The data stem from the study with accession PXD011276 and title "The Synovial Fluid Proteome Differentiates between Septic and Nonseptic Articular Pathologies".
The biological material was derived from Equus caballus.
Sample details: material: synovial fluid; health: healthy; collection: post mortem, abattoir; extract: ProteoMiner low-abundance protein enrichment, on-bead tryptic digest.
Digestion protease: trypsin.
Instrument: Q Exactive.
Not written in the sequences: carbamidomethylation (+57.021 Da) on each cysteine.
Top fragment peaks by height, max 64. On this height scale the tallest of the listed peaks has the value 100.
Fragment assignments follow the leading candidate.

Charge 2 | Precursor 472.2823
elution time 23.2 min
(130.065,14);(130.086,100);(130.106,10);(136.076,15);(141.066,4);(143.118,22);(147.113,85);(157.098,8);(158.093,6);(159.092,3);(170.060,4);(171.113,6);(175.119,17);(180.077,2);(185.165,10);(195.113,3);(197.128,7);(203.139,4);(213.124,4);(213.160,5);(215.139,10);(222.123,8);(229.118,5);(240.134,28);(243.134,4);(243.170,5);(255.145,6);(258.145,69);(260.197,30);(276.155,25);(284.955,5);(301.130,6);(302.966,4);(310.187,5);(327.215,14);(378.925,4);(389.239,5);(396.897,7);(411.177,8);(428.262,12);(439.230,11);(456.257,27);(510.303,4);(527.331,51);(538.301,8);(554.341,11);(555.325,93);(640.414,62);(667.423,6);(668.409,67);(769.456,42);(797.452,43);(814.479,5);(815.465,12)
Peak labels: 130.086 = y1-NH3; 143.118 = a2; 147.113 = y1; 171.113 = b2; 185.165 = internal VI-CO; 213.160 = internal VI; 215.139 = internal IE-CO; 229.118 = internal EV; 243.134 = internal IE; 258.145 = y2-H2O; 276.155 = y2; 310.187 = b3-NH3; 327.215 = b3; 389.239 = y3; 428.262 = a4; 439.230 = b4-NH3; 456.257 = b4; 527.331 = a5; 538.301 = b5-NH3; 555.325 = b5; 640.414 = a6; 668.409 = b6; 769.456 = a7; 797.452 = b7
Hits:
- GLREVIEK (confidence 0.99)
Elemental formula: C41H74N12O13 | Precursor mass error: +0.2 ppm | Intensity explained: 76% | Bond coverage: 6 of 7 | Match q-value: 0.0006 | Protein match: Phospholipid transfer protein (PLTP, F7CR03) | Position in protein: 518-525 | Protein's organism: Equus caballus | Measured neutral mass: 942.550 Da | Order not fixed by the main ion series: G1-L2